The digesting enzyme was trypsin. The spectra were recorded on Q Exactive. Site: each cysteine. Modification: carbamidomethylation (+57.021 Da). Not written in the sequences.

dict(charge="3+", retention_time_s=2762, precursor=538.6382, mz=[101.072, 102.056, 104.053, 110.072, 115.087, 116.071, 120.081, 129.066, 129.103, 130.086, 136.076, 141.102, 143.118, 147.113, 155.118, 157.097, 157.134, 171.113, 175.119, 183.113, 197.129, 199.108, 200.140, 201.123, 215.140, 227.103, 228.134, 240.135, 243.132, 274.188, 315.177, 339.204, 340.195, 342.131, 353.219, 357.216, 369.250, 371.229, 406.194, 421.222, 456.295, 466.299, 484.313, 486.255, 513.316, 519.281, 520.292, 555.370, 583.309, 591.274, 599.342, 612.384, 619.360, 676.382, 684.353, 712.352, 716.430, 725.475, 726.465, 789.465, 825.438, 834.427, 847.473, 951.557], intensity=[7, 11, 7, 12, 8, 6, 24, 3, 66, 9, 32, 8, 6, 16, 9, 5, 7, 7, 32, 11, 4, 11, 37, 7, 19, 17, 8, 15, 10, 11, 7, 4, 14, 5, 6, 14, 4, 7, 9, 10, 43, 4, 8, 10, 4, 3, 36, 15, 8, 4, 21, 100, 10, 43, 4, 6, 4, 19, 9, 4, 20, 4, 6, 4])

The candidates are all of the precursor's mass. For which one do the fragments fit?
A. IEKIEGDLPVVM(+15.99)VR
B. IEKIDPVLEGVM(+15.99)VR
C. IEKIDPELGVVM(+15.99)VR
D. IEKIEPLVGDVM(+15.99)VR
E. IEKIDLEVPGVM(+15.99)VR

Answer: C
Matched fragment ions of the b and y series: 8 for A, 8 for B, 12 for C, 7 for D and 8 for E.

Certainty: 0.99
Fragment assignments:
mz,ion
102.056,imm E
104.053,imm M
175.119,y_1
215.140,a_2
243.132,b_2
274.188,y_2
342.131,int DPE
353.219,b_3-H2O
357.216,int KID
369.250,int LGVV
371.229,b_3
421.222,y_3
456.295,y_4-CH4SO
466.299,b_4-H2O
484.313,b_4
486.255,int EKID
520.292,y_4
599.342,b_5
612.384,y_6-CH4SO
619.360,y_5
676.382,y_6
789.465,y_7
825.438,b_7
951.557,y_9-CH4SO